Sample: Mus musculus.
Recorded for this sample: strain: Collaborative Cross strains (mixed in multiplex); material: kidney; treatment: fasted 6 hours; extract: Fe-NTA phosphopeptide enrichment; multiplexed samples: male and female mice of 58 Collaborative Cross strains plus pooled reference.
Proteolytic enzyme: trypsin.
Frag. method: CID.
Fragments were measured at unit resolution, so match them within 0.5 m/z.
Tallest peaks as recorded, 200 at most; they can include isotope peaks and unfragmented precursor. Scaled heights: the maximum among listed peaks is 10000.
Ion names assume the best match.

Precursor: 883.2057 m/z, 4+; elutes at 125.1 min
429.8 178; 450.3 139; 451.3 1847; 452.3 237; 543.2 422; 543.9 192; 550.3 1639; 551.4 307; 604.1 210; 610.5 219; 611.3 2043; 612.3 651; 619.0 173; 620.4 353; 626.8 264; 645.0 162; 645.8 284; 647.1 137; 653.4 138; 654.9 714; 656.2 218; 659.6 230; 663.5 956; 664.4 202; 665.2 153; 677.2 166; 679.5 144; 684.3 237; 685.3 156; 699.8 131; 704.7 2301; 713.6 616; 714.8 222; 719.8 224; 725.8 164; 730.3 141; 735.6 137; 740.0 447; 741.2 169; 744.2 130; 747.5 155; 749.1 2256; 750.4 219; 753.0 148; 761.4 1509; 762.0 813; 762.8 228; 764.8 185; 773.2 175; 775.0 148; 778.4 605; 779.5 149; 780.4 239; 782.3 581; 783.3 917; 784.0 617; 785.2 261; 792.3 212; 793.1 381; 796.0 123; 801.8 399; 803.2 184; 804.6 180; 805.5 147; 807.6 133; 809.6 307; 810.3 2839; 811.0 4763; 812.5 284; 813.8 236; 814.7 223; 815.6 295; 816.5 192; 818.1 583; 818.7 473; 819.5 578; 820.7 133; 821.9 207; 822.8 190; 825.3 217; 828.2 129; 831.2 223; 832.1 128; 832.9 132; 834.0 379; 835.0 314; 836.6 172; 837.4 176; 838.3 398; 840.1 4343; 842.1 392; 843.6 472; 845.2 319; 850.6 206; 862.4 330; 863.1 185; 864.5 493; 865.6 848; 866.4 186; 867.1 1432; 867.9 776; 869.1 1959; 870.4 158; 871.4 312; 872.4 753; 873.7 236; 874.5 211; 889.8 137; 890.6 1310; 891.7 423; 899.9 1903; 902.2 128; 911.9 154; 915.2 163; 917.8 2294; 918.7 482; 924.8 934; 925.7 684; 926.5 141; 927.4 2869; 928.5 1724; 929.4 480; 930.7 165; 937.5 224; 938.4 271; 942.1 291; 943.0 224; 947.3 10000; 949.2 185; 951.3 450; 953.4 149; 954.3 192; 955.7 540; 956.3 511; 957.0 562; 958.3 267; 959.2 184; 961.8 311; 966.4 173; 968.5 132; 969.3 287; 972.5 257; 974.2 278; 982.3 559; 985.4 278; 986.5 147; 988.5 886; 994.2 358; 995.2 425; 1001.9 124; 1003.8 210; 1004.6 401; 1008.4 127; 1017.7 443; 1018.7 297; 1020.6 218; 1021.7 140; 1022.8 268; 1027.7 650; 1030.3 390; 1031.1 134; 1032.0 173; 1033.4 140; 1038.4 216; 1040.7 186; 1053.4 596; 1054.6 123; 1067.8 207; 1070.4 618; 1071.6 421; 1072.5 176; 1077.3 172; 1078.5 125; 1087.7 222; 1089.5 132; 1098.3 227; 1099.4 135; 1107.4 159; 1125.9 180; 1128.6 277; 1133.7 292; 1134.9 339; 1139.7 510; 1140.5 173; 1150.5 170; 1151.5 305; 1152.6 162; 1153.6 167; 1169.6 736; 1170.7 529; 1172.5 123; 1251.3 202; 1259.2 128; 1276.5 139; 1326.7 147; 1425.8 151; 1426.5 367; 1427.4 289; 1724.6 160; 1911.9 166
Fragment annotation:
- 451.3: y1
- 550.3: y2
- 663.5: y3
- 778.4: y4
- 988.5: y6
- 762.0: y11++
- 810.3: y12++
- 867.1: y13++
- 917.8: y14++
- 620.4: b3
- 951.3: b6
- 899.9: b14++
- 840.1: b13-H2O++
- 890.6: b14-H2O++
- 947.3: b15-H2O++
- 749.1: b11++ or b4
- 761.4: y4-NH3 or y12-H3PO4++
- 452.3: y1 isotope
- 551.4: y2 isotope
- 664.4: y3 isotope
- 779.5: y4 isotope
Hits: {"[TMTpro]-TDVESDC[Carbamidomethyl]QSVASITIPGNVS[Phospho]PPIDLVK[TMTpro]": "high, 99%"}
Modifications: a TMTpro tag on the N-terminus, carbamidomethylation on C7, phosphorylation on S20 and a TMTpro tag on K27
Calculated monoisotopic mass: 3528.7920 Da
Precursor mass error: +0.5 ppm
Share of listed intensity explained: 36%
Bonds covered: 11 of 26
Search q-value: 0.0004
Protein: Rho GTPase-activating protein 42 (Arhgap42, B2RQE8)
Precursor neutral mass: 3528.794 Da
Order not shown by the fragments: T1-V3, E4-D6, C7-I13, G17-P21, P22-I23